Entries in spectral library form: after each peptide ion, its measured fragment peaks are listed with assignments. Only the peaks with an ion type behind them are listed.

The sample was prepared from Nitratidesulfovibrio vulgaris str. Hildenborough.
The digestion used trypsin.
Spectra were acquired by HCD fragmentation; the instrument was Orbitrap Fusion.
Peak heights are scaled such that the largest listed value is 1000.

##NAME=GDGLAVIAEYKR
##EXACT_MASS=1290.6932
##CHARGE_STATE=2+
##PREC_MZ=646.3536
m/z|RelativeIntensity|annotation
136.076|121|imm. Y
175.120|305|y1
230.078|161|b3
513.271|112|b6
666.359|595|y5
779.444|1000|y6
878.515|712|y7
949.547|930|y8
$$$$
Confidence: very high, 99%

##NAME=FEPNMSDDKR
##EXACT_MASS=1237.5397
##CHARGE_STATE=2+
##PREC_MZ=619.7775
m/z|RelativeIntensity|annotation
120.081|365|imm. F
175.120|125|y1
212.104|269|PN internal
249.125|532|a2
303.215|348|y2
433.197|110|y7++
473.211|224|y8-NH3++
481.723|1000|y8++
751.341|333|y6
848.363|76|y7-NH3
865.387|337|y7
945.420|70|y8-NH3
962.442|812|y8
$$$$
Confidence: very high, 99%

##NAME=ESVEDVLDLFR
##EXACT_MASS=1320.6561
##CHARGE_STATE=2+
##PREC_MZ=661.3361
m/z|RelativeIntensity|annotation
102.055|93|a1
175.120|314|y1
189.088|99|a2
199.072|236|b2-H2O
217.083|219|b2
229.119|100|VE internal
298.141|295|b3-H2O
322.188|102|y2
344.146|96|VED internal
435.271|386|y3
542.212|188|b5-H2O
550.302|355|y4
663.385|876|y5
762.454|588|y6
877.481|903|y7
988.514|183|y8-H2O
1006.525|1000|y8
1105.593|278|y9
$$$$
Confidence: very high, 99%

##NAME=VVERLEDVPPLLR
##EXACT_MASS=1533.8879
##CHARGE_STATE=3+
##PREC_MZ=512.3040
m/z|RelativeIntensity|annotation
171.150|173|a2
175.120|174|y1
298.201|367|y5++
498.342|463|y4
595.395|525|y5
668.885|306|y11++
694.458|50|y6
718.420|200|y12++
841.444|1000|b7
940.512|183|b8
$$$$
Confidence: very high, 99%